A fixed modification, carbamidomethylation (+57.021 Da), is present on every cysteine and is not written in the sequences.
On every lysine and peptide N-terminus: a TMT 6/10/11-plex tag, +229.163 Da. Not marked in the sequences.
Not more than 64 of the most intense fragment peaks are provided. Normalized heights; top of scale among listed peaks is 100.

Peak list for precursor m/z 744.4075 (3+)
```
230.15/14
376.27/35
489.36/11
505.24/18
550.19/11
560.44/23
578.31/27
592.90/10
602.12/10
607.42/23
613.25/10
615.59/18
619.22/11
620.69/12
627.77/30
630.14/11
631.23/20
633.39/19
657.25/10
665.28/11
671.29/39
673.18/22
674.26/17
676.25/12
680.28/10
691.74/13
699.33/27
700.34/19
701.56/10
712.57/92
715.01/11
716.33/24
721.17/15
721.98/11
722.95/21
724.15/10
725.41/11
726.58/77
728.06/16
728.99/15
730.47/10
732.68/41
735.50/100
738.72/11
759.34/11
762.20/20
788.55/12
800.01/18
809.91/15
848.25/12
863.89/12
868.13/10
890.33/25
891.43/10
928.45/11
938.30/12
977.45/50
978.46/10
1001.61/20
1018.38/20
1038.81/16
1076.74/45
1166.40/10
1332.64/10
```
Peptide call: GLTAYLEVHQQEQEK
Conf.: 99%
Theoretical neutral mass: 2230.1999 Da | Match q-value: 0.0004 | Species: Homo sapiens | Precursor neutral mass: 2230.201 Da
Interpreted peaks:
mz,ion
376.27,y1
505.24,y2
633.39,y3
762.20,y4
890.33,y5
1018.38,y6
578.31,y7^2+
627.77,y8^2+
848.25,b6
977.45,b7
489.36,b7^2+
1076.74,b8
607.42,b9^2+
671.29,b10^2+
800.01,b12^2+
863.89,b13^2+
928.45,b14^2+
726.58,b11-H2O^2+
735.50,b11^2+ or b5
738.72,p-H2O^3+
891.43,y5 M+1
978.46,b7 M+1

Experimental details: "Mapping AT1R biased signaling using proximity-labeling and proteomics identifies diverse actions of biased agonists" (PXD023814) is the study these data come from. Species of origin: Homo sapiens. Sample details: material: cells (streptavidin-enriched proximity-labeled proteins); genotype: doxycycline-inducible AT1R-APEX overexpression; extract: biotin-streptavidin enrichment; method: TMT multiplexed labeling, Orbitrap. Enzyme used for proteolysis: trypsin. MS/MS fragmentation: CID. Low-resolution MS/MS; allow 0.5 m/z on fragment masses.